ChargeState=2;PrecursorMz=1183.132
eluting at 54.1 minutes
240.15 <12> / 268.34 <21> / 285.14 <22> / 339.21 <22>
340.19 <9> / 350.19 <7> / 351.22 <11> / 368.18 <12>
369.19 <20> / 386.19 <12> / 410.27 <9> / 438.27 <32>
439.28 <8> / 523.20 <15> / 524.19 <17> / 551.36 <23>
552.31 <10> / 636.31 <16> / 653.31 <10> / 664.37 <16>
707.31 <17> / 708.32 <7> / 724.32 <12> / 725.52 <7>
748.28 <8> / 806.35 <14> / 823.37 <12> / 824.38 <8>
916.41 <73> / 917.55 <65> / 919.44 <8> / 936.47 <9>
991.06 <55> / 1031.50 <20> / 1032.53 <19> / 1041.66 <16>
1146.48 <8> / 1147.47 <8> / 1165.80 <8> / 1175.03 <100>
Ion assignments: 285.14 [b3], 368.18 [b4-H2O], 369.19 [b4-NH3], 386.19 [b4], 523.20 [b6-NH3], 524.19 [y4], 636.31 [b7-NH3], 653.31 [b7], 707.31 [b8-NH3], 708.32 [b8-NH3 isotope], 724.32 [b8], 725.52 [b8 isotope], 748.28 [y6], 806.35 [b9-NH3], 823.37 [b9], 824.38 [b9 isotope], 916.41 [y8], 919.44 [b10-NH3], 936.47 [b10], 1031.50 [y9], 1146.48 [y10], 1175.03 [p-NH3²⁺]
Rank 1: QGVTPGLAVILIGDDPASHSYVR (prob. 0.99)
PTMs: none | Calculated monoisotopic mass: 2364.2438 Da | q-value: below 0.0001 | From protein: Bifunctional protein FolD (folD, P54382) | Protein positions: 29-51 | Measured neutral mass: 2364.249 Da | Stretches of unproven order: Q1-V3, P5-L7, L11-G13, P16-A17, S18-H19, S20-R23

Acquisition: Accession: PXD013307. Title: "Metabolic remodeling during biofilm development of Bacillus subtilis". Sample origin: Bacillus subtilis subsp. subtilis NCIB 3610 = ATCC 6051 = DSM 10. Sample details: strain: NCIB 3610; material: pellicle biofilm cells; time: 32 h. Protease: trypsin. Acquired with HCD fragmentation. Fragments were measured at unit resolution, so match them within 0.5 m/z.